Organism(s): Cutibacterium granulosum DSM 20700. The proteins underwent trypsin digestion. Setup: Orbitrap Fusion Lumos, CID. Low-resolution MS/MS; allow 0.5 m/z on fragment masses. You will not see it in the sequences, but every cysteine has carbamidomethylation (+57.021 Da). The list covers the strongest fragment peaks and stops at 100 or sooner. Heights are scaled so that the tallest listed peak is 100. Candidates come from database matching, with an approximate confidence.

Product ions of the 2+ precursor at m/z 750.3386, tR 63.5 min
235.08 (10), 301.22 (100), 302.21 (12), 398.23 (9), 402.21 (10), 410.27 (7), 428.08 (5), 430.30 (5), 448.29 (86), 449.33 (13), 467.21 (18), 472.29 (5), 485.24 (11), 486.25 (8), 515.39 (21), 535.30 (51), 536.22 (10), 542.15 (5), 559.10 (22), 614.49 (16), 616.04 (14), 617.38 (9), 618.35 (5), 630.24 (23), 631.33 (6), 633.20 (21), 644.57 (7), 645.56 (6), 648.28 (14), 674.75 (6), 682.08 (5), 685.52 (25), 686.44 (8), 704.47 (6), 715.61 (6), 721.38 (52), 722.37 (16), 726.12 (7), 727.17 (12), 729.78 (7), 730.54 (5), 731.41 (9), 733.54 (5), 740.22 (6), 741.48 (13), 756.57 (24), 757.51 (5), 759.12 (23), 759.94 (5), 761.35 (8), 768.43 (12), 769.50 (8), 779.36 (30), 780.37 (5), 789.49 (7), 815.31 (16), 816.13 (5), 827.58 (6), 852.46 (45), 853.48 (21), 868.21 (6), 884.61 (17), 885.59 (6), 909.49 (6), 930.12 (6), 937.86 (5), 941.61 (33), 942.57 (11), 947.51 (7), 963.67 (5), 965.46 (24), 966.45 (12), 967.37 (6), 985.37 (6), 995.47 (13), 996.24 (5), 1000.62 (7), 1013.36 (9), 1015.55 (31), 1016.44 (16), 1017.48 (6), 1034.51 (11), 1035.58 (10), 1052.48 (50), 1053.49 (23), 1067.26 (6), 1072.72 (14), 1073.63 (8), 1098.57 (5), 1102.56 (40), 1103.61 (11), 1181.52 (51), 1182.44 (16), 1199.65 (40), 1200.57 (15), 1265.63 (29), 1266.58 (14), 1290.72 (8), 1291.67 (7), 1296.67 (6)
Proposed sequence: AYYSYMWSFPGK
Match confidence: 99%
Could also be: none in contention
Formula: C74H94N14O18S
Monoisotopic mass: 1498.6591 Da
Explained intensity: 61%
Precursor neutral mass: 1498.663 Da
Residues whose order the peaks leave open: A1-Y2, G11-K12
Identified fragments: b2 = 235.08, y3 = 301.22, b3 = 398.23, y4-18 = 430.30, y4 = 448.29, y4 M+1 = 449.33, b4-18 = 467.21, b4 = 485.24, y5 = 535.30, y5 M+1 = 536.22, b5-18 = 630.24, b5 = 648.28, y6-17 = 704.47, y6 = 721.38, y6 M+1 = 722.37, precursor-18^2 = 741.48, b6-18 = 761.35, b6 = 779.36, b6 M+1 = 780.37, y7 = 852.46, y7 M+1 = 853.48, b7-18 = 947.51, b7 = 965.46, b7 M+1 = 966.45, y8 = 1015.55, y8 M+1 = 1016.44, b8-18 = 1034.51, b8 = 1052.48, b8 M+1 = 1053.49, y9 = 1102.56, y9 M+1 = 1103.61, b9-18 = 1181.52, b9-18 M+1 = 1182.44, b9 = 1199.65, b9 M+1 = 1200.57, y10 = 1265.63, y10 M+1 = 1266.58, b10 = 1296.67